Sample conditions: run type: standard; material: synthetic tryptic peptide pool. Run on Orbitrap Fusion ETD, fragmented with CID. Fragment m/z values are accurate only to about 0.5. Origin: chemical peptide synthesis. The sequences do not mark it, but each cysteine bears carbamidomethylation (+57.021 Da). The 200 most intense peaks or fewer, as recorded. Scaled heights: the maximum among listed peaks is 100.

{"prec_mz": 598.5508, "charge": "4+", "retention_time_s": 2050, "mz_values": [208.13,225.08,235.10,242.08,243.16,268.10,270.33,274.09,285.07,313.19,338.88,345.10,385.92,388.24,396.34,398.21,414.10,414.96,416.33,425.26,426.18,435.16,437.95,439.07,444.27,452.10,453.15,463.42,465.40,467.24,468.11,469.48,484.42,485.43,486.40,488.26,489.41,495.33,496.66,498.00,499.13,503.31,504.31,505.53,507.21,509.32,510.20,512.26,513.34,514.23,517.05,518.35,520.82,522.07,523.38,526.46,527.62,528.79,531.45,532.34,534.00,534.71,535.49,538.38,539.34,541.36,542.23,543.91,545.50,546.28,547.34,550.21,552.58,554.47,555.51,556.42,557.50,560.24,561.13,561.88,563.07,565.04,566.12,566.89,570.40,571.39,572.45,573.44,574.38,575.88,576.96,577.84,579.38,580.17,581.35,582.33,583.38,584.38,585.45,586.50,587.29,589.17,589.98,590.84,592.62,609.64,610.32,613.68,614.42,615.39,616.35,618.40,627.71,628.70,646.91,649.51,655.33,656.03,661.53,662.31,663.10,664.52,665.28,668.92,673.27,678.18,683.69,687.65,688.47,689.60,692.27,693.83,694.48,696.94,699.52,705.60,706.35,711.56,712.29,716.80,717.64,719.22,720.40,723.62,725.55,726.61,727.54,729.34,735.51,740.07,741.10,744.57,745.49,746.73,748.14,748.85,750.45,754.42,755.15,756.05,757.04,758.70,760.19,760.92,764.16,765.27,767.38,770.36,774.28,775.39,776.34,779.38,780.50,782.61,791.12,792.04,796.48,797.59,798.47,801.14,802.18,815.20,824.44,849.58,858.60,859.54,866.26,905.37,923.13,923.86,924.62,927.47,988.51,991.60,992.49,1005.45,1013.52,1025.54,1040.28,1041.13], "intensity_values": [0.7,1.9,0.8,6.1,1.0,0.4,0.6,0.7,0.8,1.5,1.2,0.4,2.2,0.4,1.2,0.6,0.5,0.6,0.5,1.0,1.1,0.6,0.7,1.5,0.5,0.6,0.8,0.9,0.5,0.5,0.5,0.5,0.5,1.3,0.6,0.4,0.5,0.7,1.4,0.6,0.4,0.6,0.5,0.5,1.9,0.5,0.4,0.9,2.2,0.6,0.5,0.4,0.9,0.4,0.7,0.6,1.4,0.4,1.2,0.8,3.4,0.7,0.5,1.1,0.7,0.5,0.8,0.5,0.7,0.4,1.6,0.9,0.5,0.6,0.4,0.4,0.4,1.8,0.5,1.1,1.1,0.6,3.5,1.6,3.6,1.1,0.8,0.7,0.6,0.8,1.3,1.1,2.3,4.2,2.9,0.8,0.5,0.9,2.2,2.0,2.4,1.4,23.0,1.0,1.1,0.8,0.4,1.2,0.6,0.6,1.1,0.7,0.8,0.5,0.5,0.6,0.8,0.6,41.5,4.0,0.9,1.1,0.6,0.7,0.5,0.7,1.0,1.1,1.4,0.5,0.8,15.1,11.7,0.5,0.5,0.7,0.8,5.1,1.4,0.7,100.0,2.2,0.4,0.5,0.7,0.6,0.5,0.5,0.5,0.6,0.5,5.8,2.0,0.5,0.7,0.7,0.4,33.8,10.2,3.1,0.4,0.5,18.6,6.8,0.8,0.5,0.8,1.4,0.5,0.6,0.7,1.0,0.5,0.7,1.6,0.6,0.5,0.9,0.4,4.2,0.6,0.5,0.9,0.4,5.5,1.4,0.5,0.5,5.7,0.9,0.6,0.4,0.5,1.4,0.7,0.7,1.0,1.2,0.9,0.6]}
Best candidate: IQAPHEDLTCCPQRFLHLR (0.99)
Calculated monoisotopic mass: 2390.1736 Da
Intensity explained: 52%
Bond coverage: 8 of 18
Measured neutral mass: 2390.174 Da
Residues the ladder does not order: A3-P4, T9-C11, P12-R19
Identified fragments: 534.00 -> y8 2+, 744.57 -> y11 2+, 801.14 -> y12 2+, 858.60 -> y13 2+, 923.13 -> y14 2+, 661.53 -> y15 3+, 717.64 -> y17 3+, 760.19 -> y18 3+, 242.08 -> b2, 693.83 -> y10 2+ or y16 3+, 754.42 -> y18-H2O 3+ or y18-NH3 3+